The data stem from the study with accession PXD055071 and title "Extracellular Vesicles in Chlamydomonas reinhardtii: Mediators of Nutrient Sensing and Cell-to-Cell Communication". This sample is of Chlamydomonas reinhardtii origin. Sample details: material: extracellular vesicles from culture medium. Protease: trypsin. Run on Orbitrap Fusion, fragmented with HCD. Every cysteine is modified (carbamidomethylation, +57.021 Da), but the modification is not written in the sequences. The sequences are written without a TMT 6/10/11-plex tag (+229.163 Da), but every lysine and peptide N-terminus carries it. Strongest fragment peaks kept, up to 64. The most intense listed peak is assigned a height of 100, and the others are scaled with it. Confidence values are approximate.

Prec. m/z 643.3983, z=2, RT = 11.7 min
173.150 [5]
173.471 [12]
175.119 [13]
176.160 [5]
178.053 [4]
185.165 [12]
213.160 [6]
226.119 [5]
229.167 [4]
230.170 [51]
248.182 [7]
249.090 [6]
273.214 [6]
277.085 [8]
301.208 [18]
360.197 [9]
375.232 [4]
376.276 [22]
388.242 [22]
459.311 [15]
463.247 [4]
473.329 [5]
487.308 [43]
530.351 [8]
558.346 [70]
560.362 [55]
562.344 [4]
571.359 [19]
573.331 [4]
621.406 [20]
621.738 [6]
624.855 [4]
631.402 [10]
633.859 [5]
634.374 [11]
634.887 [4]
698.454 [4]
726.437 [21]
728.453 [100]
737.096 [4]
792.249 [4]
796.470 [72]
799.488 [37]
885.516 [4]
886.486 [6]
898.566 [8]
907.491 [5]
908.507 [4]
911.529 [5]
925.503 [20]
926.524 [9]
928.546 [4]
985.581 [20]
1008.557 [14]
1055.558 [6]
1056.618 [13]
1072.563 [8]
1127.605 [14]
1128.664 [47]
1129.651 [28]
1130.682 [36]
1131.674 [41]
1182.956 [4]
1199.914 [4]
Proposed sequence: ASVAPAPSK [0.99]
PTMs: only the fixed ones; Elemental formula: C52[13C]8H102N12[15N]2O16; Precursor error: +1.0 ppm; Explained intensity: 49%; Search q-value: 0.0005; Organism: Chlamydomonas reinhardtii; Precursor neutral mass: 1284.782 Da; Order not fixed by the main ion series: P7-S8
Interpreted peaks: 728.453: y5, 558.346: b4, 560.362: y3, 230.170: cleaved tag, 487.308: b3, 799.488: y6, 388.242: b2, 376.276: y1, 726.437: b6, 985.581: y8, 301.208: b1, 459.311: a3, 631.402: y4, 530.351: a4, 898.566: y7, 273.214: a1, 634.887: precursor-NH3 2+